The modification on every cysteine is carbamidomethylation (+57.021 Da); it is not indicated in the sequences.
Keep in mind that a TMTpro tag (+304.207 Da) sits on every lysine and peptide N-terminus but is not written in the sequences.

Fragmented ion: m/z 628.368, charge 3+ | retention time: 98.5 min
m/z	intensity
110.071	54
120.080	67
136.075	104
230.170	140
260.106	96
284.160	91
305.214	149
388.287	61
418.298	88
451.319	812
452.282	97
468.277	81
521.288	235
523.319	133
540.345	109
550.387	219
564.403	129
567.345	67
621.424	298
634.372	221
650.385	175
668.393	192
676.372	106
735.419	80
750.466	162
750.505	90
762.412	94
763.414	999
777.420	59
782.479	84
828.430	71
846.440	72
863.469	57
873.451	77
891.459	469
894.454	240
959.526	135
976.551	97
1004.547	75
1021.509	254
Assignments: y1 at 451.32, y2 at 550.39, y4 at 750.51, b1 at 452.28, b2 at 523.32, b3 at 676.37, b4 at 777.42, b5 at 891.46, b6 at 1004.55, b5-H2O at 873.45, a5 at 863.47, a6 at 976.55, imm H at 110.07, imm F at 120.08, cleaved tag at 305.21
Suggested sequence: FAH[Oxidation]TNIESLVK, 90%
Molecular formula: C73[13C]14H141N17[15N]4O24
Monoisotopic mass: 1882.0809 Da
Backbone bonds with an ion: 9 of 10
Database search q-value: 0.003
Species: Mus musculus
Precursor neutral mass: 1882.082 Da
Order not fixed by the main ion series: S8-L9

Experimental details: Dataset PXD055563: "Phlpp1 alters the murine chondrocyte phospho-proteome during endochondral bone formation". The sample was prepared from Mus musculus. Recorded for this sample: material: chondrocytes; extract: total protein (unenriched); fraction: 12. For digestion, trypsin was used. The instrument in this experiment was Orbitrap Fusion Lumos.